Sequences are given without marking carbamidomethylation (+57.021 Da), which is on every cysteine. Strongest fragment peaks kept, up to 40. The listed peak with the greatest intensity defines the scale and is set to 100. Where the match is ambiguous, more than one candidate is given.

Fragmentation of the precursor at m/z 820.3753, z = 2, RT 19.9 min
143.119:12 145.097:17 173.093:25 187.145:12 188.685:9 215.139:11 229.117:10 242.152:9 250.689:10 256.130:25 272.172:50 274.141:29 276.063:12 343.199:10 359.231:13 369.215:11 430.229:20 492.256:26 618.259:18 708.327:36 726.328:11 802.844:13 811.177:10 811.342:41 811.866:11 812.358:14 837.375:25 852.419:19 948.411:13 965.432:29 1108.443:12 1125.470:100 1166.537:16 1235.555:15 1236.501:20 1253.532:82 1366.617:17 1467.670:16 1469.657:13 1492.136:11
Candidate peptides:
  TATLQCQESEGYPR, confident, 99%
Mods: only the fixed ones; Chemical formula: C67H106N20O26S; Matched intensity: 71%; Backbone bonds with an ion: 9 of 13; Source protein: Junctional adhesion molecule C (Jam3, Q9D8B7); Protein positions: 155-168; Protein's organism: Mus musculus; Observed mass: 1638.736 Da
Annotation: 145.097 a2+, 173.093 b2+, 187.145 int. TL-CO, 215.139 int. TL, 242.152 int. LQ, 256.130 b3-H2O+, 272.172 y2+, 274.141 b3+, 343.199 int. TLQ, 369.215 b4-H2O+, 492.256 y4+, 618.259 y10-H2O++, 708.327 y6+, 811.866 prec-NH3++, 837.375 y7+, 948.411 y8-NH3+, 965.432 y8+, 1108.443 y9-NH3+, 1125.470 y9+, 1236.501 y10-NH3+, 1253.532 y10+, 1366.617 y11+, 1467.670 y12+

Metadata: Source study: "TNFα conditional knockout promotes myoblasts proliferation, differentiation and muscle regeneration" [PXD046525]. Sampled organism(s): Mus musculus. The sample: material: primary myoblasts; genotype: floxed control (Tnf flox); time: 2 days differentiation; extract: cytoplasmic protein fraction. The sample was digested using trypsin. These are HCD spectra acquired on Orbitrap Exploris 480.